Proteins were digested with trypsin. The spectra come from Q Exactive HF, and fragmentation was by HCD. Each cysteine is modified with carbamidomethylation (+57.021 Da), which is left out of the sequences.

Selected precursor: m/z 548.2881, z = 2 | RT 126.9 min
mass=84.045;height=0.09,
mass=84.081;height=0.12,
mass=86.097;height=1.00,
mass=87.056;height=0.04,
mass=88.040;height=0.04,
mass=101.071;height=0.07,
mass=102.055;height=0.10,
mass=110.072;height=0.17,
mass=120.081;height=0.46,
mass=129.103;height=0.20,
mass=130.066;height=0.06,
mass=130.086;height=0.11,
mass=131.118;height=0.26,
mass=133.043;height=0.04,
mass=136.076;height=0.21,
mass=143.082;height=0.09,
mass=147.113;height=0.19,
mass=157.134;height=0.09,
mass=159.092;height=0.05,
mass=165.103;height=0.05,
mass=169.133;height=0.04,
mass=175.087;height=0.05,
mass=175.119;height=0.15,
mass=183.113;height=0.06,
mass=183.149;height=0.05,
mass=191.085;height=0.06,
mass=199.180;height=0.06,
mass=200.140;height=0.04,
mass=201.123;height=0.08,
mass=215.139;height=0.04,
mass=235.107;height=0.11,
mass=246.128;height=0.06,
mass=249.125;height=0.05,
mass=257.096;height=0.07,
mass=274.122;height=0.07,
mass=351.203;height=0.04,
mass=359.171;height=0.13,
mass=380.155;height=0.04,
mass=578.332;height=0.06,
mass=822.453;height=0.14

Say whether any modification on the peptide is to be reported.
The answer is no.

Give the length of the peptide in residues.
The peptide has 9 residues.

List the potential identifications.
- LCPFNIGFK - firm

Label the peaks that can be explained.
imm K-NH3 84.081, imm L/I 86.097, imm N 87.056, imm F 120.081, y1-H2O 129.103, y1-NH3 130.086, imm C(cam) 133.043, y1 147.113, a2 246.128, b2 274.122, y3 351.203, PFN internal 359.171, y5 578.332, y7 822.453